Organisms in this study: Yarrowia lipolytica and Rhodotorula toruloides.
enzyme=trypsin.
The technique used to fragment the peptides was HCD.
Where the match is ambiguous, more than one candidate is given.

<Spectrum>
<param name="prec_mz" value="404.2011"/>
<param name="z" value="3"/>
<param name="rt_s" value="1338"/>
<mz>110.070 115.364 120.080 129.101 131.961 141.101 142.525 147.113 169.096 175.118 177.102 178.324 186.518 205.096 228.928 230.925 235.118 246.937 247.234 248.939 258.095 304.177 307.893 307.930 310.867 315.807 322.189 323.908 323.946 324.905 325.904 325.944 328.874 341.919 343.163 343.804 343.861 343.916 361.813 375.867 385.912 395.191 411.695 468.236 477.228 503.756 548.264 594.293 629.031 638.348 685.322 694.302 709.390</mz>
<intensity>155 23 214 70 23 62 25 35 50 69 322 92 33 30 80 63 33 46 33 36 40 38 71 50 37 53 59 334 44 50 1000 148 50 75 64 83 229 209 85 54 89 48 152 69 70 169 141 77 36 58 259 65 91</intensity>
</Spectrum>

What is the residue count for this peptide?
Residues: 11.

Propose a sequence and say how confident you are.
GFAIHHAGMNR
Reliability: firm, 99%

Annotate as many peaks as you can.
110.070 imm. H, 120.080 imm. F, 175.118 y1, 177.102 a2, 205.096 b2, 322.189 internal AIH, 343.163 y6++, 411.695 y7++, 468.236 y8++, 477.228 y4, 503.756 y9++, 548.264 y5, 685.322 y6

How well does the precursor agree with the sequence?
Theoretical m/z 404.2015; mass error -0.9 ppm.

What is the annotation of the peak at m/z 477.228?
Identity of m/z 477.228: y4 - the last 4 residues (GMNR), charge 1+.

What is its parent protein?
RNA helicase (AAT19DRAFT_11595, A0A2S9ZW09, Rhodotorula toruloides), residues 824 to 834; number of other genes with the same peptide: 3.